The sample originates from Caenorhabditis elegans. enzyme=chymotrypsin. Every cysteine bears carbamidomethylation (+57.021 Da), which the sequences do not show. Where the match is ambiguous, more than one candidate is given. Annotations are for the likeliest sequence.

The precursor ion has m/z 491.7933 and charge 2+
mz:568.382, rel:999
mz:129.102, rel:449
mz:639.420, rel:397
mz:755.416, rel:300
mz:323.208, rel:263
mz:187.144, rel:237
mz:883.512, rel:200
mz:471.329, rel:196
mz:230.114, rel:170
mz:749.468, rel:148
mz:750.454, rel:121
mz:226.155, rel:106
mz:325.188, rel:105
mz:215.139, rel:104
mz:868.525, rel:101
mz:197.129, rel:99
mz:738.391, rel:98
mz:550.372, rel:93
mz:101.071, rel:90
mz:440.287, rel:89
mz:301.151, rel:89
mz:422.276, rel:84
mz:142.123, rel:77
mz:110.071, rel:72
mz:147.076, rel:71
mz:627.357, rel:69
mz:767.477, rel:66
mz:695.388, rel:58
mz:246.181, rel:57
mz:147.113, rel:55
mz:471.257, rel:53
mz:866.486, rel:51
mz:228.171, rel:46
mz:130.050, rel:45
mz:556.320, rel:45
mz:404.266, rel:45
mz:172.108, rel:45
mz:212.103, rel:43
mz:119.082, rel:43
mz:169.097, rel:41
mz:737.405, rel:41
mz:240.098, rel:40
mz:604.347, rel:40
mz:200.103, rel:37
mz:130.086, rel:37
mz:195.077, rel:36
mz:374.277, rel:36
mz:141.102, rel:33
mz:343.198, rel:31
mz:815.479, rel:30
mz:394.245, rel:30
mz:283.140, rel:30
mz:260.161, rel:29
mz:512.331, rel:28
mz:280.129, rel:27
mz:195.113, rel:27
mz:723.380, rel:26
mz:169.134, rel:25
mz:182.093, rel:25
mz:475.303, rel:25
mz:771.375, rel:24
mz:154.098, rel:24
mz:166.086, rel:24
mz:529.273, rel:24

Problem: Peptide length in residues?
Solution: Number of residues: 9.

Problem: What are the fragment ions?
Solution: y5+ 471.257 | y6+ 627.357 | y7+ 755.416 | y8+ 883.512 | b2+ 228.171 | b4+ 512.331 | y7-NH3+ 738.391 | y8-NH3+ 866.486 | imm(Q) 101.071

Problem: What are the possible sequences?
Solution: VKQRPGQGL
ID confidence: almost certain, 99%